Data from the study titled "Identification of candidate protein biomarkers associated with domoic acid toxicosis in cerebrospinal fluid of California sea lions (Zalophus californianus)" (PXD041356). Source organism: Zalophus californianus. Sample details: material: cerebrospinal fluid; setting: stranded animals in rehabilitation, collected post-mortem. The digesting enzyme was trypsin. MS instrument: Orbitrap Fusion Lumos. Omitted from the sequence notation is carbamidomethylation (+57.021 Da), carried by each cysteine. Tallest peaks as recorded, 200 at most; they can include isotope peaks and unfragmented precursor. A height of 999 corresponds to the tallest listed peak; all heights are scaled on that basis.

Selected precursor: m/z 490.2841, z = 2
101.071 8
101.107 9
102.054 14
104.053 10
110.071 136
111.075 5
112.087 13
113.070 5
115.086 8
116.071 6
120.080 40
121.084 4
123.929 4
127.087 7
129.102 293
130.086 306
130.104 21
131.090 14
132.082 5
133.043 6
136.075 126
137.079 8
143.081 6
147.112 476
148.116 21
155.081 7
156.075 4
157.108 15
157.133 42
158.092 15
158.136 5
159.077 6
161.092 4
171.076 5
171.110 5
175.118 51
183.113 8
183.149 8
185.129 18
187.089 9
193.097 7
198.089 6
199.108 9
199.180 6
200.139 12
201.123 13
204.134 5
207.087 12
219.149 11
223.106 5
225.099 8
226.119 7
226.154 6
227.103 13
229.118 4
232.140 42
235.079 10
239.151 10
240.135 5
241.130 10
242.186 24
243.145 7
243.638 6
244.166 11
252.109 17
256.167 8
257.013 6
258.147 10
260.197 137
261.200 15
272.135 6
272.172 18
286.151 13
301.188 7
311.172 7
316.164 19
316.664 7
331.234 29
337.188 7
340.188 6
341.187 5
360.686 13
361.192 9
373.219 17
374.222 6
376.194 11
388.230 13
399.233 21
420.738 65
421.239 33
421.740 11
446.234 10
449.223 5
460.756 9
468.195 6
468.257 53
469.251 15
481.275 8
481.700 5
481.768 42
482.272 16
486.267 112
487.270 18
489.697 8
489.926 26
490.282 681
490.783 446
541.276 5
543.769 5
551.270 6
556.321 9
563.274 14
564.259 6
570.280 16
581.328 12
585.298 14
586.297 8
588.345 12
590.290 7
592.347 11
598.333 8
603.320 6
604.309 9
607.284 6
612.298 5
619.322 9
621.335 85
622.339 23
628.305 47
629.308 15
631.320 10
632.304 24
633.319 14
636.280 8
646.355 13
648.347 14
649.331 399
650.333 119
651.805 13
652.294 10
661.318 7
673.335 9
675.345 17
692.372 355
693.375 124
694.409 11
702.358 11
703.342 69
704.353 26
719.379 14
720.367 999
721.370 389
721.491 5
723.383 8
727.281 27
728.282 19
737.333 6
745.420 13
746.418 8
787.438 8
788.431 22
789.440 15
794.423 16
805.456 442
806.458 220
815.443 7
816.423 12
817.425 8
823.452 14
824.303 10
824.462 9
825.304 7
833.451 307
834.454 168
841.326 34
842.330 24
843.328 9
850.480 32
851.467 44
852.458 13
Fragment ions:
720.367 b6
490.282 precursor^2
147.112 y1
490.783 precursor^2+i
805.456 a7
649.331 b5
721.370 b6+i
692.372 a6
833.451 b7
130.086 y1-17
129.102 y1-18
806.458 a7+i
834.454 b7+i
260.197 y2
136.075 immonium Y
693.375 a6+i
650.333 b5+i
486.267 b4
621.335 a5
703.342 b6-17
468.257 b4-18
157.133 internal AI-28
481.768 precursor-17^2
331.234 y3
242.186 y2-18
632.304 b5-17
622.339 a5+i
130.104 y1-18+i
148.116 y1+i
399.233 b3
316.164 b5-18^2
185.129 internal AI
487.270 b4+i
482.272 precursor-17^2+i
261.200 y2+i
823.452 y7
131.090 y1-17+i
102.054 immonium E
112.087 immonium R-17
360.686 b6^2
201.123 internal IS
286.151 b2
581.328 y5
816.423 b7-17
694.409 y6
702.358 b6-18
631.320 b5-18
824.462 y7+i
101.107 immonium K
361.192 b6^2+i
817.425 b7-17+i
137.079 immonium Y+i
481.275 precursor-18^2
183.113 internal IS-18
815.443 b7-18
316.664 b5-18^2+i
243.638 b4^2
158.136 internal AI-28+i
Best candidate: REISYAIK
Est. probability: 0.99
Formula: C44H74N12O13 | Calculated monoisotopic mass: 978.5498 Da | Precursor mass error: +3.9 ppm | Bonds covered: 7 of 7 | Order taken from the database: none